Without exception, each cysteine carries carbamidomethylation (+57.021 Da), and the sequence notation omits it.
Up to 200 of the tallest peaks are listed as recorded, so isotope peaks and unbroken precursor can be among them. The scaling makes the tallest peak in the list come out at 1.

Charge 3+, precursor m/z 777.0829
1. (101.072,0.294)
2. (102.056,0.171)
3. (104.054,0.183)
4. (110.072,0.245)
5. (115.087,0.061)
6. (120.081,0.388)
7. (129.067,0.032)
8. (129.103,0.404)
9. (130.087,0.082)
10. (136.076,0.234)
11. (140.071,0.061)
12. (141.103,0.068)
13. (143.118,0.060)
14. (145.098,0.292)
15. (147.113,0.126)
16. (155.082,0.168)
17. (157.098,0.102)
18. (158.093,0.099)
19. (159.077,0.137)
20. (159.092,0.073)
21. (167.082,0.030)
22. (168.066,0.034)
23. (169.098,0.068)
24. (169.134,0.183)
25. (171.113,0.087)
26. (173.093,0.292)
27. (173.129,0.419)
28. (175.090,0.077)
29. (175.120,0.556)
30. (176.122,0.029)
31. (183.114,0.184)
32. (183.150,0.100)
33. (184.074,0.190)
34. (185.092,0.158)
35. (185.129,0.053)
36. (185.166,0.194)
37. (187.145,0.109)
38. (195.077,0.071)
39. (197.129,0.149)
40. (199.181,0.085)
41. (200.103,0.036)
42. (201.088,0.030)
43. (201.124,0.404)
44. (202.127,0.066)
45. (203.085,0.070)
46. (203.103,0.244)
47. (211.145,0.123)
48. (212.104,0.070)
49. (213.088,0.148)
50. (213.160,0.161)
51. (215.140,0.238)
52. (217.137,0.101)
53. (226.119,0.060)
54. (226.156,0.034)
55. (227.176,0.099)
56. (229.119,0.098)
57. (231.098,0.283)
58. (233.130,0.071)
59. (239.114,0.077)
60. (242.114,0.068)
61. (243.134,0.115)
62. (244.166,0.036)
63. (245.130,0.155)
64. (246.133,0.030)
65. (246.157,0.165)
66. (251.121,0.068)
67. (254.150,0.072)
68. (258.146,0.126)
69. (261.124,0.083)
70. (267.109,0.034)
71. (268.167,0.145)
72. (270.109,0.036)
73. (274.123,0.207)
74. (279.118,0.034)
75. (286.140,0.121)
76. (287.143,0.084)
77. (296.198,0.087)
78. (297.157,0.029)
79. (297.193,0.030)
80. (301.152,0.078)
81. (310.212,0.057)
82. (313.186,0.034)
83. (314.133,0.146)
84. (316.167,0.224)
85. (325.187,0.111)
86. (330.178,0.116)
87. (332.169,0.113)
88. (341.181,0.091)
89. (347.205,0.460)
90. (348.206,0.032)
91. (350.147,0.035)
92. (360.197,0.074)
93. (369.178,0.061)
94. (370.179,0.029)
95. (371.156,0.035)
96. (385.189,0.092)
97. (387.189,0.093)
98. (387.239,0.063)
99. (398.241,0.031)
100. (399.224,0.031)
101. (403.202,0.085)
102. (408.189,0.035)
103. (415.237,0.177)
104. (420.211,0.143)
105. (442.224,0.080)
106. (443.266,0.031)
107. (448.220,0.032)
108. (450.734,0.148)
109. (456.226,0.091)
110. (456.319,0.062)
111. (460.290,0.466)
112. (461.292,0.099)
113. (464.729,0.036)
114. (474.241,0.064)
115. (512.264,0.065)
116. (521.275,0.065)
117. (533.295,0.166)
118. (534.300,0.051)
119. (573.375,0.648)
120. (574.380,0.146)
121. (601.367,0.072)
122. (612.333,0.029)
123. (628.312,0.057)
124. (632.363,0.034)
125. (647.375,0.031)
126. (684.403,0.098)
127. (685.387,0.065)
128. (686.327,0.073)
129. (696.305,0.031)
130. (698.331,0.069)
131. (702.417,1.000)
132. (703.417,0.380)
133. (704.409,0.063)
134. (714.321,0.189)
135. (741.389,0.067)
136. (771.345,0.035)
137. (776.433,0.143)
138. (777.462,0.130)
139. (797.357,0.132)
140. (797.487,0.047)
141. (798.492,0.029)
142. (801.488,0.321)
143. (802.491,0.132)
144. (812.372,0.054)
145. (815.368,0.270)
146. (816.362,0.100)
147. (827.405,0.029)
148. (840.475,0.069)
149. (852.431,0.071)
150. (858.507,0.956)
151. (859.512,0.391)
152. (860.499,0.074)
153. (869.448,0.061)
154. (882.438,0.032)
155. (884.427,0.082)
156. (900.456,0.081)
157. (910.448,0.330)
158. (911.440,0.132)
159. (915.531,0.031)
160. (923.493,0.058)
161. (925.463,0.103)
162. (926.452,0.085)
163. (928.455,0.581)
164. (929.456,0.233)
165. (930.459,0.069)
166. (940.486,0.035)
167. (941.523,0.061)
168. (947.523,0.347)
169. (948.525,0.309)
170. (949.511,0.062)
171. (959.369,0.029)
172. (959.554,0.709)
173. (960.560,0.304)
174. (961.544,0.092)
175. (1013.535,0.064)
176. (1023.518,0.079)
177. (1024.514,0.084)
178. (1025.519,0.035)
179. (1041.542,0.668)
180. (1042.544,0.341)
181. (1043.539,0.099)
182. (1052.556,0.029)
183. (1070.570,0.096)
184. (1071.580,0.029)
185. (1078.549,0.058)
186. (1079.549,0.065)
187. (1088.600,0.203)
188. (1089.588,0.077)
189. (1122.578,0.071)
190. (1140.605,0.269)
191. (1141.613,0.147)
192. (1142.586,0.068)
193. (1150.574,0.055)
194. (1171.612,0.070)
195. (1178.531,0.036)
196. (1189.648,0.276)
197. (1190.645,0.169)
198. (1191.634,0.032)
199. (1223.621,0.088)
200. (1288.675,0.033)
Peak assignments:
- imm Q, 101.072
- imm E, 102.056
- imm H, 110.072
- imm F, 120.081
- int GV-CO, 129.103
- a2, 145.098
- b2-H2O, 155.082
- int GV, 157.098
- y1-NH3, 158.093
- int TG, 159.077
- b2, 173.093
- int VT-CO, 173.129
- y1, 175.120
- y1 iso1, 176.122
- int VT-H2O, 183.114
- int LV-CO, 185.166
- int TL-CO, 187.145
- int TL-H2O, 197.129
- int LL-CO, 199.181
- int AQ, 200.103
- int VT, 201.124
- int VT iso1, 202.127
- int TE-CO, 203.103
- int TE-H2O, 213.088
- int LV, 213.160
- int TL, 215.140
- int LL, 227.176
- int VE, 229.119
- int TE, 231.098
- int HT, 239.114
- int EI, 243.134
- y2, 246.157
- int TGV, 258.146
- int EH, 267.109
- int GVE, 286.140
- b3, 301.152
- y3-NH3, 330.178
- y3, 347.205
- y3 iso1, 348.206
- int ETGV, 387.189
- int GVEI, 399.224
- b7(2+), 408.189
- y4-NH3, 443.266
- b4, 448.220
- y4, 460.290
- y4 iso1, 461.292
- b8(2+), 464.729
- b9-H2O(2+), 512.264
- b9(2+), 521.275
- y5, 573.375
- y5 iso1, 574.380
- b11-H2O(2+), 612.333
- y6-H2O, 684.403
- y6-NH3, 685.387
- a6, 686.327
- y6, 702.417
- y6 iso1, 703.417
- b6, 714.321
- b7-H2O, 797.357
- y7, 801.488
- y7 iso1, 802.491
- b7, 815.368
- y8, 858.507
- y8 iso1, 859.512
- a8, 900.456
- b8-H2O, 910.448
- b8, 928.455
- b8 iso1, 929.456
- b8 iso2, 930.459
- y17(2+), 941.523
- y9, 959.554
- y9 iso1, 960.560
- b9-NH3, 1024.514
- b9-NH3 iso1, 1025.519
- b9, 1041.542
- b9 iso1, 1042.544
- b9 iso2, 1043.539
- y10, 1088.600
- b10, 1140.605
- b10 iso1, 1141.613
- y11, 1189.648
- y11 iso1, 1190.645
Leading candidate: TAQFEHTLLVTETGVEILTAR
Certainty: 0.99
Modified residues: none
Mass error: -2.4 ppm
Intensity explained: 65%
Backbone bonds with an ion: 18 of 20
From protein: Methionine aminopeptidase (NCU06923, Q7S3D0)
Protein positions: 341-361
Organism: Neurospora crassa
Observed mass: 2328.227 Da

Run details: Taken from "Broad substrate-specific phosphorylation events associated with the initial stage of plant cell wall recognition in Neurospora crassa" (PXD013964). Material from Neurospora crassa was analysed. Digestion was done with trypsin. MS used: Q Exactive.